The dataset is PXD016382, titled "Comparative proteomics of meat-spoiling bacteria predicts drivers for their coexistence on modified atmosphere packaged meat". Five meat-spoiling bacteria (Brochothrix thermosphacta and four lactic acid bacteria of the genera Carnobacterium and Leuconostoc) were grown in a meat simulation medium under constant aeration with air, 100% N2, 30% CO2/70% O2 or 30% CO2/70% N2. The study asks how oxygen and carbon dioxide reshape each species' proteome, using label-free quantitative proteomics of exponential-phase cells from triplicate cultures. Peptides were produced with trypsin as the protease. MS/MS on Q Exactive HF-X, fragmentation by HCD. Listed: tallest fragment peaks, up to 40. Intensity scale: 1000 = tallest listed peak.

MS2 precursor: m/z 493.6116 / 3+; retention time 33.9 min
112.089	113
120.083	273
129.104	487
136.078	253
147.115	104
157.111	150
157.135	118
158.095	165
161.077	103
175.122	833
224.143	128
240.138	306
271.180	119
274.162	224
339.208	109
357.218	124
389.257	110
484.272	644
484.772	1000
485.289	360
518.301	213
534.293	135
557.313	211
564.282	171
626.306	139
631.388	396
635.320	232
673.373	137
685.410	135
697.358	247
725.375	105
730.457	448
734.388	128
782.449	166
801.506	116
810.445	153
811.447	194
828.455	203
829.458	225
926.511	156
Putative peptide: LKEQFVVANSSTR, probability 90%
Mods: none | Formula: C64H107N19O21 | Monoisotopic mass: 1477.7889 Da | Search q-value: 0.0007 | From protein: Glycine--tRNA ligase beta subunit (glyS, A0AAW8RCC2) | Location: 206-218 | Organism: Carnobacterium divergens | Order taken from the database: L1-V6, N9-T12
Ion assignments: Imm-F = 120.08, y1-NH3 = 158.10, y1 = 175.12, y5 = 564.28, y6 = 635.32, y7 = 734.39